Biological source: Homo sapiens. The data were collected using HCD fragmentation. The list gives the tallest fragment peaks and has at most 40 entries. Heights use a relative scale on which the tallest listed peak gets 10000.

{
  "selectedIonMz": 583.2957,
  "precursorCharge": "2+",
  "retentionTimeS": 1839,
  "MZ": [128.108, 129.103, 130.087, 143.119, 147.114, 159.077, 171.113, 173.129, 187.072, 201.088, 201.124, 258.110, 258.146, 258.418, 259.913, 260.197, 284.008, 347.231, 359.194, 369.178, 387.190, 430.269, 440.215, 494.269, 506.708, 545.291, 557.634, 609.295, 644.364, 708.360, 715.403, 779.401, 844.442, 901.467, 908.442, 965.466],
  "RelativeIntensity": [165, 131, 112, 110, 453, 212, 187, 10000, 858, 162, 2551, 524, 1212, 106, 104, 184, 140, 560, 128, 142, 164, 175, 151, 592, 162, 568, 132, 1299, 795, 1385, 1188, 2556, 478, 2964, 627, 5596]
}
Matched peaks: [(173.13, "a2"), (965.47, "y9"), (901.47, "y9-CH4SO"), (779.40, "y7"), (201.12, "b2"), (708.36, "y6"), (609.30, "y5"), (258.15, "b3"), (715.40, "y7-CH4SO"), (187.07, "internal GE"), (644.36, "y6-CH4SO"), (908.44, "y8"), (494.27, "y4"), (347.23, "y3"), (258.11, "internal GEA"), (844.44, "y8-CH4SO"), (147.11, "y1"), (159.08, "internal GE-CO"), (171.11, "internal LG"), (260.20, "y2"), (430.27, "y4-CH4SO"), (387.19, "b4"), (201.09, "internal EA"), (440.22, "b5-H2O"), (369.18, "b4-H2O"), (129.10, "y1-H2O"), (359.19, "a4"), (130.09, "y1-NH3"), (143.12, "internal LG-CO")]
Best hit: SLGEAVDM(+15.99)SIK, near certain, 99%
Explained intensity: 96%
Protein's organism: Homo sapiens
Measured neutral mass: 1164.577 Da